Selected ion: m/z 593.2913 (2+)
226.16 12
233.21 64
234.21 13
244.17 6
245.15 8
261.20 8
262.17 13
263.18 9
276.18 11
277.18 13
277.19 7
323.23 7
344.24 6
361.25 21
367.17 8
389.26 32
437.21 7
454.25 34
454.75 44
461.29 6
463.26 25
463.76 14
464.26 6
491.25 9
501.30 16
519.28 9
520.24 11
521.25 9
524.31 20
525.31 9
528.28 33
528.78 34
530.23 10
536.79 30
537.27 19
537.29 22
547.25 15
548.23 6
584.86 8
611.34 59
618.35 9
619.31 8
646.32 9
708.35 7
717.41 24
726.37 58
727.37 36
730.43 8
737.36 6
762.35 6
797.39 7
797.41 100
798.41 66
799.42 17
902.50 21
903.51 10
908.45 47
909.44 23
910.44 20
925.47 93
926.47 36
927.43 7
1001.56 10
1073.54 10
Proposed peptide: LFQADSYVDK [99%]
Modifications: none | Matched intensity: 57% | Bond coverage: 7 of 9 | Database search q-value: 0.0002 | Cleavage: one end was not made by the enzyme | Residues whose order the peaks leave open: Y7-V8, D9-K10
Peak annotations: y7 797.41 | y8 925.47 | y7+i 798.41 | a2 233.21 | y5 611.34 | y6 726.37 | y8-NH3 908.45 | y8+i 926.47 | y6+i 727.37 | b3 389.26 | y9²⁺ 536.79 | y8²⁺ 463.26 | y8-NH3+i 909.44 | y3 or a3 361.25 | y4 524.31 | y2 262.17 | y4+i 525.31 | y2-NH3 245.15 | b2 261.20 | y6-H2O 708.35 | y3-NH3 344.24

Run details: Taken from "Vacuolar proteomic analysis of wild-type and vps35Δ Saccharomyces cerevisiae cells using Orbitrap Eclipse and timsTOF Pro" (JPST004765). Biological source: Saccharomyces cerevisiae. Sample conditions: strain: BY4741; material: isolated vacuoles; genotype: wild type; time: stationary phase. The enzyme used for digestion was trypsin. Fragment tolerance: 0.5 m/z.